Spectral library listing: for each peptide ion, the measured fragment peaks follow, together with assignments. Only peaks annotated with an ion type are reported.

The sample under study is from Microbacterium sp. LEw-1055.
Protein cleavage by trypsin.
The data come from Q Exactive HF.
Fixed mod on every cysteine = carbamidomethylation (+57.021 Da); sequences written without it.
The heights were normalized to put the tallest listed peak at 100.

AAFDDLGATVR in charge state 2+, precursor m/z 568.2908
86.097 / 75 [imm. L/I]
112.087 / 6 [imm. R-NH3]
115.087 / 29 [a(2)]
120.081 / 100 [imm. F]
143.082 / 8 [b(2)]
175.119 / 31 [y(1)]
378.127 / 12 [FDD internal]
503.291 / 27 [y(5)]
616.381 / 10 [y(6)]
731.399 / 8 [y(7)]
846.432 / 10 [y(8)]
Conf.: 99%

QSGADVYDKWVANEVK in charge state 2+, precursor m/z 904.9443
129.102 / 86 [y(1)-H2O]
130.086 / 26 [y(1)-NH3]
147.113 / 83 [y(1)]
159.092 / 13 [imm. W]
188.102 / 16 [a(2)]
198.087 / 16 [b(2)-H2O]
216.099 / 25 [b(2)]
244.092 / 45 [NE internal]
246.181 / 68 [y(2)]
315.130 / 16 [ANE internal]
327.129 / 24 [b(4)-NH3]
331.124 / 16 [SGAD internal]
441.175 / 26 [b(5)-H2O]
442.158 / 100 [b(5)-NH3]
489.268 / 17 [y(4)]
541.226 / 25 [b(6)-NH3]
560.303 / 69 [y(5)]
659.374 / 19 [y(6)]
845.448 / 25 [y(7)]
1088.556 / 22 [y(9)]
1133.479 / 17 [b(10)-NH3]
1251.623 / 27 [y(10)]
Conf.: 99%

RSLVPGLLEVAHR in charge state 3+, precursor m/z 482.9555
110.071 / 93 [imm. H]
175.119 / 88 [y(1)]
383.218 / 69 [y(3)]
456.295 / 56 [b(4)]
610.367 / 100 [b(6)]
611.324 / 79 [y(5)]
695.454 / 50 [a(7)]
723.459 / 58 [b(7)]
724.406 / 60 [y(6)]
Conf.: 99%